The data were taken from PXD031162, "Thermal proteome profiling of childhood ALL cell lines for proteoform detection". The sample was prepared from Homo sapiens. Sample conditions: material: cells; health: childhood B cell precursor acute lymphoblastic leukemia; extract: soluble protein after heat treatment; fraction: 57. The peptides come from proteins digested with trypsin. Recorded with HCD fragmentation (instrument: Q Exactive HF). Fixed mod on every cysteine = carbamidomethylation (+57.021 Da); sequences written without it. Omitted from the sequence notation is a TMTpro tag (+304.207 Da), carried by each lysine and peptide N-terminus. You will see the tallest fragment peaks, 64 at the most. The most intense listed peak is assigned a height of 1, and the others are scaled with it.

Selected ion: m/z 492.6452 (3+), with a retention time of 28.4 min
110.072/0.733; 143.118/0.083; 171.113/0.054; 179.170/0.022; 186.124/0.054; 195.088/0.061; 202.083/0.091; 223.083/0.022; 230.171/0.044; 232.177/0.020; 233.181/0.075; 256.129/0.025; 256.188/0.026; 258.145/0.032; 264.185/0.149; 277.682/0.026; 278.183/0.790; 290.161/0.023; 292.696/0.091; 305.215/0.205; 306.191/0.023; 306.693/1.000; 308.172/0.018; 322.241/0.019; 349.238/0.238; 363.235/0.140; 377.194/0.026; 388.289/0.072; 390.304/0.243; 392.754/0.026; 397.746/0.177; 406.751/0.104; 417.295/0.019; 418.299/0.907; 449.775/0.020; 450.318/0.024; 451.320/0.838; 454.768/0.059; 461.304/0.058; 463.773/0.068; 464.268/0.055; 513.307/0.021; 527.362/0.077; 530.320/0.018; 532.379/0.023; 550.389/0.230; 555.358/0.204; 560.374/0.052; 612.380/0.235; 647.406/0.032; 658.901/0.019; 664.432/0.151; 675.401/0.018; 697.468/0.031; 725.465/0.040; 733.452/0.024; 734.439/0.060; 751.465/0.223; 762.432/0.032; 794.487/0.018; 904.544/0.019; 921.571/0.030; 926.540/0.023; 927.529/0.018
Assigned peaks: 110.072 immonium H, 143.118 GL-CO internal, 171.113 GL internal, 195.088 HG internal, 202.083 SN internal, 258.145 GLS internal, 278.183 b2++, 305.215 cleaved tag, 306.693 b3++, 308.172 HGL internal, 363.235 b4++, 390.304 a1, 397.746 b5-H2O++, 406.751 b5++, 418.299 b1, 451.320 y1, 454.768 b6-H2O++, 463.773 b6++, 513.307 b7++, 527.362 a2, 532.379 y2-H2O, 550.389 y2, 555.358 b2, 612.380 b3, 647.406 y3-NH3, 664.432 y3, 697.468 a4, 725.465 b4, 733.452 y4-H2O, 734.439 y4-NH3, 751.465 y4, 794.487 b5-H2O, 904.544 y6-NH3, 921.571 y6, 926.540 b6
Sequence: IHGLSNVK (0.99)
Modifications: only the fixed ones; Chemical formula: C54[13C]14H116N14[15N]4O17; Calculated monoisotopic mass: 1474.9117 Da; Error: +1.4 ppm; Explained intensity: 84%; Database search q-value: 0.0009; Protein's organism: Homo sapiens; Observed mass: 1474.914 Da; Order not shown by the fragments: none